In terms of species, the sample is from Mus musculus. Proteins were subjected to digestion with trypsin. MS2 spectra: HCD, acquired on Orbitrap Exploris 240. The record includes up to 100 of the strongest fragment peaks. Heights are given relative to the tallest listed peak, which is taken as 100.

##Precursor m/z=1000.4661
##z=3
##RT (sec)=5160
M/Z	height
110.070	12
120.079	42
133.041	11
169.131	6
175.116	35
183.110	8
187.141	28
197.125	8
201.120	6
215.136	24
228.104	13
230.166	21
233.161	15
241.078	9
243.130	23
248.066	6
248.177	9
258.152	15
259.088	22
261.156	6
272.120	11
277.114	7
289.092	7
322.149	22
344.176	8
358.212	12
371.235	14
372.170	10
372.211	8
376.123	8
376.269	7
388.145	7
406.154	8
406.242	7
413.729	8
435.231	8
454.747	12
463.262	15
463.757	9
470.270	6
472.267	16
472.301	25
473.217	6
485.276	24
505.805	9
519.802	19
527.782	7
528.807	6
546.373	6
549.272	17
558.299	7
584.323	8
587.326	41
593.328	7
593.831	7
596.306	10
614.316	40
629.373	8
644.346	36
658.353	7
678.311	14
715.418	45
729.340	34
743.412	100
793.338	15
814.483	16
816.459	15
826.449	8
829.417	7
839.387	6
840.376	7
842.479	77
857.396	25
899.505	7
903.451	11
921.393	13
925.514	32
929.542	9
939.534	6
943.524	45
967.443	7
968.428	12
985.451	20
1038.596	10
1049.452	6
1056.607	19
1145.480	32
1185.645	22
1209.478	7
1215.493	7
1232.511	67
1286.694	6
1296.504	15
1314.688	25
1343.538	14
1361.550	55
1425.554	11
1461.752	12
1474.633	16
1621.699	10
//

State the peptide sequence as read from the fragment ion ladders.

The precursor m/z of 1000.4661 at charge 3+ translates to a neutral mass of 2998.376 Da.

y ladder (C-terminus first), start = water + proton (19.018):
y1 175.116: +156.098 = R
y2 322.149: +147.033 = M(+15.99)
y3 435.231: +113.082 = L/I
y4 549.272: +114.041 = N
y5 678.311: +129.039 = E
y6 793.338: +115.027 = D
y7 921.393: +128.055 = Q
y8 1049.452: +128.059 = Q
y9 1209.478: +160.026 = C(+57.02)
y10 1296.504: +87.026 = S
y11 1425.554: +129.050 = E
Mass difference, last y ion to MH+: 1573.83 = unidentified residues

b ions in order from the N-terminus, measured from a proton (1.007):
b2 472.301: +471.294 = a gap that fits K(+229.16) + N (order open)
b3 587.326: +115.025 = D
b4 644.346: +57.020 = G
b5 743.412: +99.066 = V
b6 842.479: +99.067 = V
b7 943.524: +101.045 = T
b8 1056.607: +113.083 = L/I
b9 1185.645: +129.038 = E
b10 1314.688: +129.043 = E
b11 1461.752: +147.064 = F

Across the two ladders, b 1461.752 to the complement of y 1425.554: 113.09 = L/I

Putting the steps together: [gap 471.294]DGVVTLEEFLESC[Carbamidomethyl]QQDENLM[Oxidation]R. This is not a full sequence. Read L as L or I.

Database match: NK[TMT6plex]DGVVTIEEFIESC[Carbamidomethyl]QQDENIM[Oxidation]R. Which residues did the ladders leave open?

The gap of 471.294 is NK[TMT6plex], calculated 471.301.
Peptide mass: 2998.421 Da (calculated).

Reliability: 99%
Peak labels:
* 175.12 = y_1 +R
* 322.15 = y_2 +M[Oxidation]
* 435.23 = y_3 +I
* 549.27 = y_4 +N
* 678.31 = y_5 +E
* 793.34 = y_6 +D
* 921.39 = y_7 +Q
* 1049.45 = y_8 +Q
* 1209.48 = y_9 +C[Carbamidomethyl]
* 1296.50 = y_10 +S
* 1425.55 = y_11 +E
* 472.30 = b_2 +NK[TMT6plex]
* 587.33 = b_3 +D
* 644.35 = b_4 +G
* 743.41 = b_5 +V
* 372.21 = b_5^2+
* 842.48 = b_6 +V
* 943.52 = b_7 +T
* 472.27 = b_7^2+
* 1056.61 = b_8 +I
* 528.81 = b_8^2+
* 1185.65 = b_9 +E
* 593.33 = b_9^2+
* 1314.69 = b_10 +E
* 1461.75 = b_11 +F
* 258.15 = y_2-CH4SO
* 371.24 = y_3-CH4SO
* 485.28 = y_4-CH4SO
* 614.32 = y_5-CH4SO
* 729.34 = y_6-CH4SO
* 857.40 = y_7-CH4SO
* 985.45 = y_8-CH4SO
* 1145.48 = y_9-CH4SO
* 1232.51 = y_10-CH4SO
* 1361.55 = y_11-CH4SO
* 1474.63 = y_12-CH4SO
* 1621.70 = y_13-CH4SO
* 925.51 = b_7-H2O
* 463.26 = b_7-H2O^2+
* 463.76 = b_7-NH3^2+
* 1038.60 = b_8-H2O
* 519.80 = b_8-H2O^2+
* 584.32 = b_9-H2O^2+
* 715.42 = a_5
* 814.48 = a_6
* 1286.69 = a_10
* 183.11 = int VT-H2O
* 187.14 = int TI-CO
* 197.13 = int TI-H2O
* 201.12 = int VT
* 215.14 = int TI
* 233.16 = int FI-CO
* 241.08 = int EE-H2O
* 243.13 = int IE
* 248.07 = int SC[Carbamidomethyl]
* 259.09 = int EE
* 261.16 = int FI
* 272.12 = int DGV
* 277.11 = int EF
* 289.09 = int C[Carbamidomethyl]Q
* 344.18 = int TIE
* 372.17 = int IEE
* 376.12 = int SC[Carbamidomethyl]Q
* 388.15 = int EEF-H2O
* 406.15 = int EEF
* 473.22 = int TIEE
* 629.37 = int K[TMT6plex]DGV
* 120.08 = imm F
* 133.04 = imm C(cam)
* 230.17 = intact tag
* 593.83 = b_9^2+ M+1